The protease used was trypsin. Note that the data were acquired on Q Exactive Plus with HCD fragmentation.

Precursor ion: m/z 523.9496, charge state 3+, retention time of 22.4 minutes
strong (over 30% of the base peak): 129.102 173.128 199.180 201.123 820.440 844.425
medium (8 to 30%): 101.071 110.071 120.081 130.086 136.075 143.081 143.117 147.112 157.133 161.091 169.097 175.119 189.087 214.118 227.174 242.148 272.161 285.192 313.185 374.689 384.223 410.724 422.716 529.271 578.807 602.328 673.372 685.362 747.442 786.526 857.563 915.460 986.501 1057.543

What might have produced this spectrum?
* TVAAAVAAAPENSNKR	99%

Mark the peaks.
| m/z | ion |
|---|---|
| 143.081 | int(AA) |
| 169.097 | int(AP) |
| 173.128 | a2 |
| 175.119 | y1 |
| 201.123 | b2 |
| 214.118 | int(AAA) |
| 242.148 | int(VAA) |
| 272.161 | b3 |
| 313.185 | int(VAAA) |
| 422.716 | y7^2 |
| 529.271 | y10^2 |
| 578.807 | y11^2 |
| 685.362 | y14^2 |
| 844.425 | y7 |
| 915.460 | y8 |
| 986.501 | y9 |
| 1057.543 | y10 |

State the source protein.
Pectinesterase/pectinesterase inhibitor 3 (PME3, O49006), residues 294 to 309; the same sequence is also encoded elsewhere (other genes: 4).

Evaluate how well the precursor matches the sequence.
The calculated m/z equals 523.9496; accordingly, the error equals -0.1 ppm.

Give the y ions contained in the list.
y1, y7, y8, y9, y10, y11 and y14.